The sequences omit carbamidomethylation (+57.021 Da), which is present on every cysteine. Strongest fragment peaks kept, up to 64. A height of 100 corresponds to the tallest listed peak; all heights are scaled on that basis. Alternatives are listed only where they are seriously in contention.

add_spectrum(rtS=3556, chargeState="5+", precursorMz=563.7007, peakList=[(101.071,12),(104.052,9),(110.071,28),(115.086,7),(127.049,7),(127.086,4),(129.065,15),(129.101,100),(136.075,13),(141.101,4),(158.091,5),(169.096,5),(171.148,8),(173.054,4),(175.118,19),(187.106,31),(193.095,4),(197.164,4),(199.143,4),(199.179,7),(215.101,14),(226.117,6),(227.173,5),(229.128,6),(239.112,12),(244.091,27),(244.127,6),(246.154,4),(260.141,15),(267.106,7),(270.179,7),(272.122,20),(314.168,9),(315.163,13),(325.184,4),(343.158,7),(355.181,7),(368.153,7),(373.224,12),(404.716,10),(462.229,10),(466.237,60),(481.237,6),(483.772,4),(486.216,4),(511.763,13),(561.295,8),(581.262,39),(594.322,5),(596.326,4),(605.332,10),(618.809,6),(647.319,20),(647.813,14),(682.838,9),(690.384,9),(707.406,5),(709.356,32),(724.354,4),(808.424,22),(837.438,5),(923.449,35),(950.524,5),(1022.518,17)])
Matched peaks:
- 466.237: y4
- 581.262: y5
- 923.449: y8
- 709.356: y6
- 187.106: internal-VS
- 110.071: Imm-H
- 244.091: internal-AGD
- 808.424: y7
- 272.122: internal-GDV
- 647.319: y12 2+
- 175.118: y1
- 1022.518: y9
- 260.141: b2
- 129.065: internal-GA
- 215.101: internal-DV
- 511.763: y9 2+
- 315.163: internal-SGLG
- 136.075: Imm-Y
- 101.071: internal-GA-CO
- 373.224: b3
- 239.112: internal-TH
- 605.332: b11 2+
- 404.716: y7 2+
- 462.229: y8 2+
- 104.052: Imm-M
- 690.384: b13 2+
- 682.838: y13 2+
- 314.168: internal-DVV
- 561.295: y10 2+
- 171.148: internal-VV-CO
- 199.179: internal-II-CO
- 267.106: internal-HE
- 343.158: internal-AGDV
- 355.181: y6 2+
- 368.153: internal-THE
- 618.809: y11 2+
- 244.127: internal-KD
- 481.237: internal-LTHE
- 229.128: y2-NH3
- 158.091: y1-NH3
- 169.096: internal-VS-H2O
- 227.173: internal-II
- 173.054: internal-GD
- 246.154: y2
- 596.326: b11-H2O 2+
- 483.772: b8 2+
- 199.143: internal-VV
Candidates, best first:
- MKIILTHEVSGLGAAGDVVDVKDGYAR, probability 0.98
Modifications: none | Calculated monoisotopic mass: 2813.4746 Da | Matched intensity: 77% | Bond coverage: 17 of 26 | Species: Streptomyces coelicolor

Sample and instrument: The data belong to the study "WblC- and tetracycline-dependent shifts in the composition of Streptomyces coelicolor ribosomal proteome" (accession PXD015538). The sample originates from Streptomyces coelicolor A3(2). The sample: strain: A3(2); material: 70S ribosome fraction; genotype: wild type; treatment: untreated. Enzyme: trypsin. Acquired on Q Exactive with HCD.